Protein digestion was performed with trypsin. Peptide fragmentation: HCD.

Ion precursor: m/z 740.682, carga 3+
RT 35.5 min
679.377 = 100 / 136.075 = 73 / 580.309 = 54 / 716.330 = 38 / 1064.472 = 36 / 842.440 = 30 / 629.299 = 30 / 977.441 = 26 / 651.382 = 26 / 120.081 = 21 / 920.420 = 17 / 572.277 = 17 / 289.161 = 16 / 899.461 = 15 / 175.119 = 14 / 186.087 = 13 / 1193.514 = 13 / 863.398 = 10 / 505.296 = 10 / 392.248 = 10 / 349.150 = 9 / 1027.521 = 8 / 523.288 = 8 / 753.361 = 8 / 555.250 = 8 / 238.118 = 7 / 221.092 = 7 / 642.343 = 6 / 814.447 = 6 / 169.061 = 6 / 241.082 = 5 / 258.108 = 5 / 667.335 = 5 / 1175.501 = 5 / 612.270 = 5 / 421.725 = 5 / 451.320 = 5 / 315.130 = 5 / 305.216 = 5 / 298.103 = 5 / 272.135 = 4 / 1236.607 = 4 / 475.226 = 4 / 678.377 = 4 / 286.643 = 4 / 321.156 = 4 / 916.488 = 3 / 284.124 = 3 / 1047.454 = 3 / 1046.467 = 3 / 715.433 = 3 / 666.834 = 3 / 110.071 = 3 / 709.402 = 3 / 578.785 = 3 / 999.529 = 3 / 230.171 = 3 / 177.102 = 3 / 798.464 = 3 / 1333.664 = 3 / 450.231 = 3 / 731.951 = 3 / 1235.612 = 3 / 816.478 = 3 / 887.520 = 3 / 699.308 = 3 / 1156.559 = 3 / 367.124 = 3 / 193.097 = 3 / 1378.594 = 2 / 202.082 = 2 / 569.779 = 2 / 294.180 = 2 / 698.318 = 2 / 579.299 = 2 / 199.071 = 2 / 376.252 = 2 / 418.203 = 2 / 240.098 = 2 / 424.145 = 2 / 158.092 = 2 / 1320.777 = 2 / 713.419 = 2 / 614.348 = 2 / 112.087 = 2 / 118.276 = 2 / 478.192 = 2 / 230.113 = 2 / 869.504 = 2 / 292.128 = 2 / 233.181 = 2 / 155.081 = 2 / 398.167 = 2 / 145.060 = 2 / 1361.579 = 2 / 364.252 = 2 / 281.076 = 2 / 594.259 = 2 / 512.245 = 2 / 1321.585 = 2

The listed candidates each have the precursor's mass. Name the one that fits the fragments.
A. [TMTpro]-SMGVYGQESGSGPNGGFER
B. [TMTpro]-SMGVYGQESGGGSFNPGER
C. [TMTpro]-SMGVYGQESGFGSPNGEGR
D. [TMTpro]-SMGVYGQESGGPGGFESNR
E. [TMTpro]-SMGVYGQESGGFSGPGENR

It's E: [TMTpro]-SMGVYGQESGGFSGPGENR.

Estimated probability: 99%
Fragment ions: imm(R-NH3) = 112.09, imm(F) = 120.08, imm(Y) = 136.08, internal SG = 145.06, internal GP = 155.08, y1-NH3 = 158.09, y1 = 175.12, internal GQ = 186.09, internal YG-CO = 193.10, internal SGG = 202.08, internal YG = 221.09, internal QE-CO = 230.11, y4^2 = 238.12, internal QE-H2O = 240.10, internal QE = 258.11, y2-NH3 = 272.14, internal PGE = 284.12, y5^2 = 286.64, y2 = 289.16, internal GFS = 292.13, tag ion = 305.22, internal GQE = 315.13, internal YGQ = 349.15, a1 = 364.25, b1 = 392.25, internal PGEN = 398.17, y3 = 418.20, y4 = 475.23, internal YGQE = 478.19, b2 = 523.29, y5-NH3 = 555.25, y5 = 572.28, b3 = 580.31, y6-NH3 = 612.27, y6 = 629.30, a4 = 651.38, b4 = 679.38, y7-H2O = 698.32, y7-NH3 = 699.31, y7 = 716.33, a5 = 814.45, b5 = 842.44, y8 = 863.40, b6 = 899.46, y9 = 920.42, y10 = 977.44, a7 = 999.53, b7 = 1027.52, y11-H2O = 1046.47, y11-NH3 = 1047.45, y11 = 1064.47, b8 = 1156.56, y12-H2O = 1175.50, y12 = 1193.51, y13 = 1321.59, y14-NH3 = 1361.58, y14 = 1378.59